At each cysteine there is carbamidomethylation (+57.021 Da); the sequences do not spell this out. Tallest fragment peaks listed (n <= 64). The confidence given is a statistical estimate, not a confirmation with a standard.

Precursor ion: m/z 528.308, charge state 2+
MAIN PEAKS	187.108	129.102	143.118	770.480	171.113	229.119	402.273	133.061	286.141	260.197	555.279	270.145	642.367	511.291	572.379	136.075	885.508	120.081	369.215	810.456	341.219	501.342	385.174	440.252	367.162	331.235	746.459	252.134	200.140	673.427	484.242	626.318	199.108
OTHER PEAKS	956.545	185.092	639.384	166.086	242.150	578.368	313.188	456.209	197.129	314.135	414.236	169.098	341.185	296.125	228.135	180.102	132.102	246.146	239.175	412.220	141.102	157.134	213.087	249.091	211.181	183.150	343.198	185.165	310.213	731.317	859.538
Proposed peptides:
1. VADPTAVAAKL (confident)
Modifications: none | Chemical formula: C47H82N12O15 | Calculated mass: 1054.6023 Da | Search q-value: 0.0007 | Neutral mass: 1054.601 Da
Interpreted peaks:
- 132.102: y1
- 260.197: y2
- 331.235: y3
- 402.273: y4
- 501.342: y5
- 572.379: y6
- 673.427: y7
- 770.480: y8
- 885.508: y9
- 956.545: y10
- 171.113: b2
- 286.141: b3
- 484.242: b5
- 555.279: b6
- 143.118: a2
- 242.150: int(AVA)
- 252.134: int(PTA-H2O)
- 270.145: int(PTA)
- 296.125: int(DPT-H2O)
- 313.188: int(AVAA)
- 314.135: int(DPT)
- 343.198: int(TAVA)
- 369.215: int(PTAV)
- 385.174: int(ADPT)
- 440.252: int(PTAVA)
- 511.291: int(PTAVAA)

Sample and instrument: Organism(s): Caenorhabditis elegans. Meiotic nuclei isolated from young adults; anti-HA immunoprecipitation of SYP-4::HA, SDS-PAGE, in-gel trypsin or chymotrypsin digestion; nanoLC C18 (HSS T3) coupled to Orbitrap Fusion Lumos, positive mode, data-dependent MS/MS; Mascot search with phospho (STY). Proteolysis: chymotrypsin.